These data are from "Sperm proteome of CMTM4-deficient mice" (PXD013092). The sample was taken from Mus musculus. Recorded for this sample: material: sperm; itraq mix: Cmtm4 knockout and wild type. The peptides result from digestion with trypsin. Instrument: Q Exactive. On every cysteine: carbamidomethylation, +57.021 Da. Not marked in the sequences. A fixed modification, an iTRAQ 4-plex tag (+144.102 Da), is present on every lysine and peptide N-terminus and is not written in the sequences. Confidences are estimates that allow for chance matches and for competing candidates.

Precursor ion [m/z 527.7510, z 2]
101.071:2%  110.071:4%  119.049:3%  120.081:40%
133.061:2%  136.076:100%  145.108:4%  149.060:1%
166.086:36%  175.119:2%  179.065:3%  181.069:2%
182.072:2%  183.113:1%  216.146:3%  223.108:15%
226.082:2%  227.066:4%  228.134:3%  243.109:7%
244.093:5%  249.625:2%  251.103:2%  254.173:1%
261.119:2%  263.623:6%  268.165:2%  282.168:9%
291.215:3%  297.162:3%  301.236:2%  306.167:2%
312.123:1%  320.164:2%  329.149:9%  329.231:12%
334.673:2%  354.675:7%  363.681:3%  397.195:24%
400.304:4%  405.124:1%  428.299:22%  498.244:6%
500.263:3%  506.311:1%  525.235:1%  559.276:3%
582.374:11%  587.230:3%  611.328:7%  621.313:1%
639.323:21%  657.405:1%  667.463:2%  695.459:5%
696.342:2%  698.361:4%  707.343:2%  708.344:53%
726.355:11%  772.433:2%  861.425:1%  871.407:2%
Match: HDELSYF (prob. 0.95)
Modifications: only the fixed ones; Monoisotopic mass: 1053.4889 Da; Bonds covered: 5 of 6; Taxon: Mus musculus; Residues the ladder does not order: E3-L4
Marked peaks:
166.086  y1
329.149  y2
282.168  b1
397.195  b2
639.323  b4
320.164  b4²⁺
726.355  b5
363.681  b5²⁺
621.313  b4-H2O
708.344  b5-H2O
354.675  b5-H2O²⁺
871.407  b6-H2O
254.173  a1
498.244  a3
611.328  a4
698.361  a5
223.108  SY-CO internal
251.103  SY internal
110.071  immonium H
120.081  immonium F
136.076  immonium Y
145.108  cleaved tag